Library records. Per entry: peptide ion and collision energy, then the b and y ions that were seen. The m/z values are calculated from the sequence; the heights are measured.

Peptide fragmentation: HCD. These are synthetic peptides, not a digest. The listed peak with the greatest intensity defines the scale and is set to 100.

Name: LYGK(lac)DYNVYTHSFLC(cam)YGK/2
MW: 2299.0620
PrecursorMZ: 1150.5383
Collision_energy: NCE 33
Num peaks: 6
147.113 53 y1
204.134 100 y2
277.155 46 b2
334.176 25 b3
367.198 92 y3
649.319 32 b5

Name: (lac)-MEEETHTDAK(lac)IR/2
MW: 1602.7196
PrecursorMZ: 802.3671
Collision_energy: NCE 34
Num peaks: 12
175.119 29 y1
288.203 8 y2
456.749 29 y7++
488.319 8 y3
559.356 60 y4
674.383 38 y5
775.431 98 y6
912.490 100 y7
930.351 5 b7
1045.378 9 b8
1116.415 5 b9
1316.531 8 b10

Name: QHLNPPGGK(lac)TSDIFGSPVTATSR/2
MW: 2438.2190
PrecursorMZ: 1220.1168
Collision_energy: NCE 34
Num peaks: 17
175.119 17 y1
266.125 43 b2
379.209 32 b3
493.252 18 b4
535.283 10 y5
731.405 24 y7
875.458 24 y9
925.468 11 y18++
973.995 100 y19++
1022.527 22 y10
1135.611 31 y11
1250.638 10 y12
1337.670 15 y13
1438.717 15 y14
1752.876 6 y17
1849.929 18 y18
1946.982 31 y19

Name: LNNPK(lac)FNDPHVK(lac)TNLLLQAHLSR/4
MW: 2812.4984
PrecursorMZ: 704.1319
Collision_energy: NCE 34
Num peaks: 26
175.119 81 y1
195.115 11 y5+++
228.134 88 b2
262.151 18 y2
292.169 10 y5++
342.177 26 b3
375.235 21 y3
412.741 11 y7++
512.294 35 y4
583.331 67 y5
600.348 100 y15+++
633.370 11 y11++
711.390 67 y6
782.962 12 y13++
824.474 86 y7
824.783 16 y20+++
851.492 14 y14++
900.018 98 y15++
937.558 41 y8
1014.553 10 y17++
1015.484 16 b8
1088.087 19 y18++
1164.685 22 y10
1265.732 19 y11
1465.849 21 y12
1564.917 20 y13

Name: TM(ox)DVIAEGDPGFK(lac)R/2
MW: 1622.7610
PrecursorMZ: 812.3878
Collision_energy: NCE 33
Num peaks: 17
175.119 13 y1
249.090 16 b2
364.117 34 b3
375.235 3 y2
463.186 19 b4
576.270 3 b5
647.307 1 b6
676.378 100 y5
725.332 2 b13++
791.405 15 y6
848.426 8 y7
977.469 9 y8
1045.451 2 b10
1048.506 30 y9
1161.590 22 y10
1260.658 5 y11
1375.685 6 y12